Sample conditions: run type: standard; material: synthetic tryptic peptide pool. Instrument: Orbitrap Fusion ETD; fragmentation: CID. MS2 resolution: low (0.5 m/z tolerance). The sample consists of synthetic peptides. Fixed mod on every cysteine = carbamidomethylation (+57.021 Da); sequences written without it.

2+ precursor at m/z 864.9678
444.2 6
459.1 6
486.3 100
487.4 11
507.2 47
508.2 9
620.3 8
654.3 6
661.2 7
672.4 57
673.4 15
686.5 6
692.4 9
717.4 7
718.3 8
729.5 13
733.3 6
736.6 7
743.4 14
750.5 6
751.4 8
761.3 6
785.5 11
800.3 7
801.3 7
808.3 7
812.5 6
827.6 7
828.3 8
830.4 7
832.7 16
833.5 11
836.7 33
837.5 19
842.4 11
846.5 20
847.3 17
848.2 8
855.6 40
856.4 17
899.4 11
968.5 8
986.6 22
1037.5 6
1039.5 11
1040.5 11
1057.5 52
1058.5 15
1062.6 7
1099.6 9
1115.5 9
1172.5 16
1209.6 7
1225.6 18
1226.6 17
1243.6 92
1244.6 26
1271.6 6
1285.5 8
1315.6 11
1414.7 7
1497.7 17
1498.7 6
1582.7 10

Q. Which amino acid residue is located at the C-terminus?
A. Lysine, K.

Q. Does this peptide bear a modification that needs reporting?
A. No.

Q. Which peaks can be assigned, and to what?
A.
mz,ion
486.3,y4
487.4,y4 isotope
654.3,y5-H2O
672.4,y5
673.4,y5 isotope
743.4,b7
785.5,y6
830.4,b8
855.6,parent-H2O++
899.4,y7
968.5,y8-H2O
986.6,y8
1039.5,b10-H2O
1040.5,b10-NH3
1057.5,b10
1058.5,b10 isotope
1099.6,y9
1225.6,b11-H2O
1243.6,b11
1244.6,b11 isotope
1315.6,y11
1414.7,y12
1582.7,b14

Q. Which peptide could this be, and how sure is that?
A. SQVVSELSNIWPELK
Estimated confidence: 90%
Close rivals: none

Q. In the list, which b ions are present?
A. b7, b8, b10, b11 and b14.